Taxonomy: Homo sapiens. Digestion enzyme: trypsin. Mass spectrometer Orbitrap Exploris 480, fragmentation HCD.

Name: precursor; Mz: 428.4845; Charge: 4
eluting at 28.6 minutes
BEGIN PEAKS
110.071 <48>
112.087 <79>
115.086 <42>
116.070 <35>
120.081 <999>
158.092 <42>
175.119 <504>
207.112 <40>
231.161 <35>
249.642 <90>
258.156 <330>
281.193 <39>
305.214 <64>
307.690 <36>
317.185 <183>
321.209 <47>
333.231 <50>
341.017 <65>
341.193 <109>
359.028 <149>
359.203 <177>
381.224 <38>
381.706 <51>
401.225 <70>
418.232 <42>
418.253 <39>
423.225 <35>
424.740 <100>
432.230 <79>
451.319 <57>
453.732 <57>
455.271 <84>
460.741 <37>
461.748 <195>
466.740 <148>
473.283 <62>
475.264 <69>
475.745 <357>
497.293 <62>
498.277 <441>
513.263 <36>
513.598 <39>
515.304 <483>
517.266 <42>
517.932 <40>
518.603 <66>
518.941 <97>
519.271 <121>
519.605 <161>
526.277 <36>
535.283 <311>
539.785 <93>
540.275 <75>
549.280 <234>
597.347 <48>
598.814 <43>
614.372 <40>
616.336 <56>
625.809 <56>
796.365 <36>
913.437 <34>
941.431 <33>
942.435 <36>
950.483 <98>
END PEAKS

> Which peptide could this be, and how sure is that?
[TMTpro]-RGN[Deamidated]ETSFVPSRR - 0.98

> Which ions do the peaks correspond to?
[(175.119, "y1 +R"), (418.253, "y3 +SR"), (515.304, "y4 +P"), (258.156, "y4++"), (614.372, "y5 +V"), (307.690, "y5++"), (381.224, "y6++ +F"), (424.740, "y7++ +S"), (475.264, "y8++ +T"), (539.785, "y9++ +E"), (625.809, "y11++ +GN[Deamidated]"), (231.161, "b1++ +[TMTpro]-R"), (317.185, "b3++ +GN[Deamidated]"), (381.706, "b4++ +E"), (432.230, "b5++ +T"), (950.483, "b6 +S"), (475.745, "b6++"), (549.280, "b7++ +F"), (598.814, "b8++ +V"), (158.092, "y1-NH3"), (401.225, "y3-NH3"), (497.293, "y4-H2O"), (498.277, "y4-NH3"), (249.642, "y4-NH3++"), (597.347, "y5-NH3"), (616.336, "b3-NH3"), (423.225, "b5-H2O++"), (466.740, "b6-H2O++"), (540.275, "b7-H2O++"), (341.193, "internal-PSR"), (112.087, "Imm-R-NH3"), (120.081, "Imm-F"), (305.214, "tag ion")]

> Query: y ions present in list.
y1, y3, y4, y5, y6, y7, y8, y9 and y11.

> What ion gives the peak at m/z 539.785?
You are looking at y9++ at m/z 539.785, which corresponds to the last 9 residues (ETSFVPSRR), charge 2+.